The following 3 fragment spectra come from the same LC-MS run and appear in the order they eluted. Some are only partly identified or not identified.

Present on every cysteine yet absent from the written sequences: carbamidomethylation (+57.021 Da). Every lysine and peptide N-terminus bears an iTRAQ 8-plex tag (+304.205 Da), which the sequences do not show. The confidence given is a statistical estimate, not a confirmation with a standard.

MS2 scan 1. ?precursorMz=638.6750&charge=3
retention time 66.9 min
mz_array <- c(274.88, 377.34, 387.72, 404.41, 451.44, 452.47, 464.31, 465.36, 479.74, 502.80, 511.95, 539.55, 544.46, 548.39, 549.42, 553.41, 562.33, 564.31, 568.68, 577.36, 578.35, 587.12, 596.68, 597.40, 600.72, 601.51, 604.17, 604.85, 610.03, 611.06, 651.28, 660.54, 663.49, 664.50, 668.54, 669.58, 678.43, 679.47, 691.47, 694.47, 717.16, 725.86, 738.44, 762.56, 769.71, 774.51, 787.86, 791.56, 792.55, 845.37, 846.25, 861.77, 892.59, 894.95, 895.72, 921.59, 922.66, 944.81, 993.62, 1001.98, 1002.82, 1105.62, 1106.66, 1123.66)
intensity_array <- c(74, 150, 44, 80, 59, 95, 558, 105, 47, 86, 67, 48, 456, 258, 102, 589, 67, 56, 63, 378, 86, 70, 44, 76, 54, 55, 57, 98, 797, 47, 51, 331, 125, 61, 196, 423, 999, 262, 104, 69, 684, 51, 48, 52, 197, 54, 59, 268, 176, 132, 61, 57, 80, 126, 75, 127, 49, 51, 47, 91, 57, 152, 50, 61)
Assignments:
377.34  y2 +W[+15.9949]R
464.31  y3 +S
577.36  y4 +I
678.43  y5 +T
791.56  y6 +I
892.59  y7 +T
993.62  y8 +T
404.41  b1 +V
691.47  b4 +TDA
921.59  b6 +TE
511.95  b7^2+ +T
1123.66  b8 +T
669.58  b10^2+ +IT
769.71  b12^2+ +IS
502.80  b7-18^2+
610.03  b9-18^2+
660.54  b10-18^2+
717.16  b11-18^2+
663.49  a4
1105.62  b8-18 or y9-17
465.36  y3 M+1
578.35  y4 M+1
679.47  y5 M+1
922.66  b6 M+1
Putative peptide: VTDATETTITISW[+15.9949]R
Match probability: 75%
Could also be: something unlisted (confidence 25%)

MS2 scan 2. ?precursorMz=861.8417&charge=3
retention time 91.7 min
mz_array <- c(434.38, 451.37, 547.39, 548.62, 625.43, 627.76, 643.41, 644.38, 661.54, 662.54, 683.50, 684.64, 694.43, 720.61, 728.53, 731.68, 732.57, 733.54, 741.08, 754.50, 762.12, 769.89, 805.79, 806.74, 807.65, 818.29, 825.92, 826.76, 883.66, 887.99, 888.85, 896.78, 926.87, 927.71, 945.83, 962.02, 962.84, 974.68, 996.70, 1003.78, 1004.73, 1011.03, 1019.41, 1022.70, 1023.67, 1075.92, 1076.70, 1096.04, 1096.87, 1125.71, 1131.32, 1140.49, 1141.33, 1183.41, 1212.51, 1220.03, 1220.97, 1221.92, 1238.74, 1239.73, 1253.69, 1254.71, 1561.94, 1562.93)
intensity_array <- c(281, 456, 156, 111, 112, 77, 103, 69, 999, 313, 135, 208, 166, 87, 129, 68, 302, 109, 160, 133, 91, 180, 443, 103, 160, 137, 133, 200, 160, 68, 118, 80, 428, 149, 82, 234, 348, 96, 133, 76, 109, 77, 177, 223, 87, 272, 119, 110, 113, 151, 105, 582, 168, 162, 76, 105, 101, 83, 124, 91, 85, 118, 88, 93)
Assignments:
451.37  y1 +K
661.54  y3 +PL
732.57  y4 +A
883.66  y5 +E[+21.9819]
996.70  y6 +L
1125.71  y7 +E
1238.74  y8 +L
1561.94  y11 +PIL
945.83  y14^2+ +LSQ
1019.41  y15^2+ +F
1075.92  y16^2+ +I
434.38  b1 +E
547.39  b2 +I
694.43  b3 +F
807.65  b4 +L
1022.70  b6 +SQ
926.87  b13^2+
962.02  b14^2+ +A
1004.73  b6-18
662.54  y3 M+1
733.54  y4 M+1
1023.67  b6 M+1
1239.73  y8 M+1
1562.93  y11 M+1
Putative peptide: EIFLSQPILLELEAPLK, carrying a sodium ion in place of a proton (+21.982 Da) at an undetermined site
Match probability: 90%

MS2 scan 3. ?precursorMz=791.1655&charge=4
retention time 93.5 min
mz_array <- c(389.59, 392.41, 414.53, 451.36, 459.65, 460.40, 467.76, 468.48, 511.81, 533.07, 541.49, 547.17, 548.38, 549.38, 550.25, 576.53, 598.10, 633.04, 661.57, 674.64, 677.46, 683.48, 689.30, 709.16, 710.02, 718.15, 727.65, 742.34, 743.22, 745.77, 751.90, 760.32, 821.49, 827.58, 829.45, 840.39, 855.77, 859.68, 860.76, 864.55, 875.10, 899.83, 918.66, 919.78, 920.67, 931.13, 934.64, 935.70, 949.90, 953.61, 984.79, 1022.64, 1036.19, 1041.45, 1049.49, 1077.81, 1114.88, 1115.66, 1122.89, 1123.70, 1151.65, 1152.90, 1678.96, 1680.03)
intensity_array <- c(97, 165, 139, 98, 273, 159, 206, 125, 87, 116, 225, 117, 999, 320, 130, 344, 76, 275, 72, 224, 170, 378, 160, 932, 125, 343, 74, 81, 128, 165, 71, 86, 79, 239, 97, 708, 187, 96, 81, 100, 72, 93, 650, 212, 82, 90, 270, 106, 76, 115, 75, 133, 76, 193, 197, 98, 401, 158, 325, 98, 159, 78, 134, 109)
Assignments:
451.36  y1 +K
548.38  y2 +P
661.57  y3 +L
821.49  y4 +C
918.66  y5 +P
541.49  y6^2+ +M[+31.9898]
598.10  y7^2+ +L
855.77  y11^2+
949.90  y13^2+ +TS
392.41  b1 +S
859.68  b5
1022.64  b6 +Y
1151.65  b7 +E
576.53  b7^2+
633.04  b8^2+ +L
683.48  b9^2+ +T
1678.96  b12 +SLI
840.39  b12^2+
984.79  b14^2+ +CE
1041.45  b15^2+ +L
1122.89  b16^2+ +M[+31.9898]
718.15  b10-18^2+
549.38  y2 M+1
919.78  y5 M+1
1680.03  b12 M+1
Putative peptide: SPQELYELTSLICELM[+31.9898]PCLPK
Match probability: 90%

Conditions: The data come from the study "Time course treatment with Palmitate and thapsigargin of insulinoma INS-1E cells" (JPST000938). The origin of the sample is Rattus rattus. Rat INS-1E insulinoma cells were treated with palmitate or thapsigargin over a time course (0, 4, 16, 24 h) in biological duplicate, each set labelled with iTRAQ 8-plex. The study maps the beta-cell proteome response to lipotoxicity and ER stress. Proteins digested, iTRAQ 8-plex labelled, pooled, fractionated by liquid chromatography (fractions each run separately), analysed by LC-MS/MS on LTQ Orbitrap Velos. The sample: material: INS-1E insulinoma cells; strain: INS-1E. The protein sample was treated with trypsin for digestion. Setup: LTQ Orbitrap Velos, CID. Fragments were measured at unit resolution, so match them within 0.5 m/z.